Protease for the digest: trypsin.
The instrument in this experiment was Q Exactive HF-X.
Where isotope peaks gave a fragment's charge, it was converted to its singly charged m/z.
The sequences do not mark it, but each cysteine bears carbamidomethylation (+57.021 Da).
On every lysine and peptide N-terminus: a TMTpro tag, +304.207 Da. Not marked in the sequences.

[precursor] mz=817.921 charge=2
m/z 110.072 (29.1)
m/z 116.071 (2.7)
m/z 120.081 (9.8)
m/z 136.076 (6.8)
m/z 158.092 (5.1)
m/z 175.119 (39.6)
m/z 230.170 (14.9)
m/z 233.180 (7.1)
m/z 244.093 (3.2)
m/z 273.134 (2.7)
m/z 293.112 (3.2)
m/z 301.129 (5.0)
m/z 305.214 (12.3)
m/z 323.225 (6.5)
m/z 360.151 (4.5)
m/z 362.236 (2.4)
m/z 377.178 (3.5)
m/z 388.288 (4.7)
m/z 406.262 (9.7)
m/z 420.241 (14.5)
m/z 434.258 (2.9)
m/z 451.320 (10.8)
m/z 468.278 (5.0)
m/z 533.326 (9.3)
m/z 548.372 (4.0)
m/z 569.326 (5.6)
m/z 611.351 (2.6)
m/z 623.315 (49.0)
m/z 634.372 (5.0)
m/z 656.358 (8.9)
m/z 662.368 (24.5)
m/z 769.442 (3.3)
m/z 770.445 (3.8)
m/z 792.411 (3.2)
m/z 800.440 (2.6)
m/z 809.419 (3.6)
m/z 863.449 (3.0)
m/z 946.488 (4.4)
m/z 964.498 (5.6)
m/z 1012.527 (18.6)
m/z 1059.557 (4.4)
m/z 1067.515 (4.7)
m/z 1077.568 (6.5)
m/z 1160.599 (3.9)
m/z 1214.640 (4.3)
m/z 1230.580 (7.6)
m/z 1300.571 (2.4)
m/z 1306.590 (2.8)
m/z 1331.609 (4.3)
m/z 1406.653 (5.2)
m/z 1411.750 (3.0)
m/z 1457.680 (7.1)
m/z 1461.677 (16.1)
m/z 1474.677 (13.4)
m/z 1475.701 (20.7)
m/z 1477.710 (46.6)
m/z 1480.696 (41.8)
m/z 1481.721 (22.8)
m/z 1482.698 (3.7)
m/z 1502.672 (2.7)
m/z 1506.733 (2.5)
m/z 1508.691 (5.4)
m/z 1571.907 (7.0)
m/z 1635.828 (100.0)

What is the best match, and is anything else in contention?
TYSLQDFVSDR
Probability: 0.99
Other candidates: none

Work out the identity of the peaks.
120.08 [immonium F]; 136.08 [immonium Y]; 158.09 [y1-NH3]; 175.12 [y1]; 305.21 [tag ion]; 360.15 [y3-NH3]; 377.18 [y3]; 406.26 [b1]; 569.33 [b2]; 623.32 [y5]; 656.36 [b3]; 769.44 [b4]; 1012.53 [b6]